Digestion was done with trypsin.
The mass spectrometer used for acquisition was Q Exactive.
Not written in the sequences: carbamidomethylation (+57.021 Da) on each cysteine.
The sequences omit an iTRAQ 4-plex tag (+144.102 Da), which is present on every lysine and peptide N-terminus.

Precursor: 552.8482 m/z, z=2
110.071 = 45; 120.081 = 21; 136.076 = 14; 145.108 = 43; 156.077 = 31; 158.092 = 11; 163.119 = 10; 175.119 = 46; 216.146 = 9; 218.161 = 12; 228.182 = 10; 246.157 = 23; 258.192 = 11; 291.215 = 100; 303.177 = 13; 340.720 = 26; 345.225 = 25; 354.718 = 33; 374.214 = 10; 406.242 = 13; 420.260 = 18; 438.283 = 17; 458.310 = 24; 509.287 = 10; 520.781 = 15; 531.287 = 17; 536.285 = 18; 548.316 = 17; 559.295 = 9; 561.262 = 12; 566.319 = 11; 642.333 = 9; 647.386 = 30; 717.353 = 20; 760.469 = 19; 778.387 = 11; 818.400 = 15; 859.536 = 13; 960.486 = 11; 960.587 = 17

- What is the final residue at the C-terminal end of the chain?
  It is lysine (K).

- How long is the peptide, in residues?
  Residue count: 7.

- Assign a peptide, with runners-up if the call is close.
  TVIVQEK
Reliability: firm

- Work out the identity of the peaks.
  tag ion: 145.108
a1: 218.161
b1: 246.157
y1: 291.215
b2: 345.225
y2: 420.260
b3: 458.310
y3-17: 531.287
y3: 548.316
y4: 647.386
y5: 760.469
y6: 859.536

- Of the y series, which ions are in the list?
  y1, y2, y3, y4, y5 and y6.

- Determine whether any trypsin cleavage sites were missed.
  It has none.